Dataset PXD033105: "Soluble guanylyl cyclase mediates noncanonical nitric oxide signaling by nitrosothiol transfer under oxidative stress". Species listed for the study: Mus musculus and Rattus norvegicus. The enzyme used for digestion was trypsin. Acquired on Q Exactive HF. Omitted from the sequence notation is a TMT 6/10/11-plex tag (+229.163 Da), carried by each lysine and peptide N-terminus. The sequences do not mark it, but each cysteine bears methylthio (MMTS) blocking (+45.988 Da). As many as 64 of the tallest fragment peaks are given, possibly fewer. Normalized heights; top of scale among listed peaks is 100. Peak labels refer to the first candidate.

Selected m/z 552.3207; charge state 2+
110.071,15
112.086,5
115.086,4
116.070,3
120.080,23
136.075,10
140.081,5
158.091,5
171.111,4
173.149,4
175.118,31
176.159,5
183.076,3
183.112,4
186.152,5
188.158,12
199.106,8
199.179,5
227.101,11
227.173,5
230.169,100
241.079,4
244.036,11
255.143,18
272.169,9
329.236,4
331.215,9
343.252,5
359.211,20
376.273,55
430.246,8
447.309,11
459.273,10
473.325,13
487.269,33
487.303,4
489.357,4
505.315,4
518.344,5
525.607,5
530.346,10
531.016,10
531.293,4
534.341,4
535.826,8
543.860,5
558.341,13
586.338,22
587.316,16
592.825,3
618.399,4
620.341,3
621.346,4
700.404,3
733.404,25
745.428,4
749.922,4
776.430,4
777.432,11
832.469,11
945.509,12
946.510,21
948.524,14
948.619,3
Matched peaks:
y1 +R: 175.118
y2 +P: 272.169
y7: 745.428
b1 +E: 359.211
b2 +A: 430.246
b3 +G: 487.269
b4 +V: 586.338
b5 +F: 733.404
b6 +V: 832.469
y1-NH3: 158.091
y2-NH3: 255.143
a1: 331.215
a3: 459.273
a4: 558.341
Imm-R-NH3: 112.086
Imm-F: 120.080
whole tag: 230.169
Best candidate: EAGVFVPR
Probability: 99%
Modifications: only the fixed ones
Formula: C48[13C]4H83N12[15N]O13
Theoretical neutral mass: 1102.6338 Da
Precursor mass error: -6.3 ppm
Bonds covered: 7 of 7
Measured neutral mass: 1102.627 Da